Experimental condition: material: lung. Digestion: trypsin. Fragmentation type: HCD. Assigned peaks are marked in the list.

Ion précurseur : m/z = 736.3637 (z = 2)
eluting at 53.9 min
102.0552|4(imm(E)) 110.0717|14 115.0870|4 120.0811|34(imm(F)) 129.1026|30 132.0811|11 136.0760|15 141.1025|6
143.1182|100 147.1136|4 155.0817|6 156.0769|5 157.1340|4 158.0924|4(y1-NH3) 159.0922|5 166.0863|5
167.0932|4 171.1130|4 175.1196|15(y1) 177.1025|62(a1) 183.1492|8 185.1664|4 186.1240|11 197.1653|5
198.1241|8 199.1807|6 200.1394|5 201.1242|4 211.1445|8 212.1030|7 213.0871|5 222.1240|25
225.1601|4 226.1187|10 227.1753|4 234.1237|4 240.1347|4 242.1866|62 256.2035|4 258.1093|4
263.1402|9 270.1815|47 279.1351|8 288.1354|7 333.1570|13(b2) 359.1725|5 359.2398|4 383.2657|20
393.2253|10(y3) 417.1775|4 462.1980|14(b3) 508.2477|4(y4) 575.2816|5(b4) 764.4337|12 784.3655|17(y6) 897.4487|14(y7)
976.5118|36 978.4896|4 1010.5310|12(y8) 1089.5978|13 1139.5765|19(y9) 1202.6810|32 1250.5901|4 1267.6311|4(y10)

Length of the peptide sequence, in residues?
The peptide is 11 residues long.

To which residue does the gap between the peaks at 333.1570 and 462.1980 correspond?
It works out to 129.0410, which fits glutamate (E) (residue mass 129.0426).

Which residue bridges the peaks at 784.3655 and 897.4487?
Taking the difference yields 113.0832, in agreement with leucine or isoleucine (L/I), residue mass 113.0841.

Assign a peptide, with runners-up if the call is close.
[+57.0215]-FQELIFEDFAR
Confidence in the match: highly likely, 90%
Other contenders: none in contention

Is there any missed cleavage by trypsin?
Count: 0.